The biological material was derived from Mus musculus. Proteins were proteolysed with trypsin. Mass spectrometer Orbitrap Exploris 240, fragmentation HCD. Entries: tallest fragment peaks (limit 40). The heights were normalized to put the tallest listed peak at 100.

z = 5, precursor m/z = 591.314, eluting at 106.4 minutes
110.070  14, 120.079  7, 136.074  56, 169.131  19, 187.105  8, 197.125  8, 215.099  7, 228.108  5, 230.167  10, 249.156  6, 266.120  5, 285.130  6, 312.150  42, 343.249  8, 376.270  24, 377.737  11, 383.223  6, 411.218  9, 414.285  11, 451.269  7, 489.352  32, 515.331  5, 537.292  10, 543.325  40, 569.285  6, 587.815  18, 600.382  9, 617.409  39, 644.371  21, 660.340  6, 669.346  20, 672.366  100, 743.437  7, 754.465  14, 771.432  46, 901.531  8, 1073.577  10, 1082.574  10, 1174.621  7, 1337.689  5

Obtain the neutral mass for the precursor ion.
From (m/z − 1.00728) × 5 we get 2951.534 Da.

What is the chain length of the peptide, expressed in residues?
22 residues long.

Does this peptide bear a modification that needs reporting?
Yes, list a TMT 6/10/11-plex tag on the N-terminus and a TMT 6/10/11-plex tag on K22.

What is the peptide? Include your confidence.
(+229.16)-LAEEVPVDVASYLYTGDFHQLK(+229.16), very high, 99%

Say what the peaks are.
376.27: y1, 489.35: y2, 617.41: y3, 754.47: y4, 377.74: y4++, 901.53: y5, 451.27: y5++, 1073.58: y7, 537.29: y7++, 1174.62: y8, 587.82: y8++, 1337.69: y9, 669.35: y9++, 343.25: b1, 414.29: b2, 543.33: b3, 672.37: b4, 771.43: b5, 1082.57: b8, 600.38: y3-NH3, 660.34: y9-H2O++, 515.33: a3, 644.37: a4, 743.44: a5, 169.13: internal VP-CO, 187.11: internal VD-CO, 197.13: internal VP, 215.10: internal VD, 266.12: internal HQ, 285.13: internal FH, 312.15: internal PVD, 411.22: internal VPVD, 569.29: internal PVDVAS, 110.07: immonium H, 120.08: immonium F, 136.07: immonium Y, 230.17: intact tag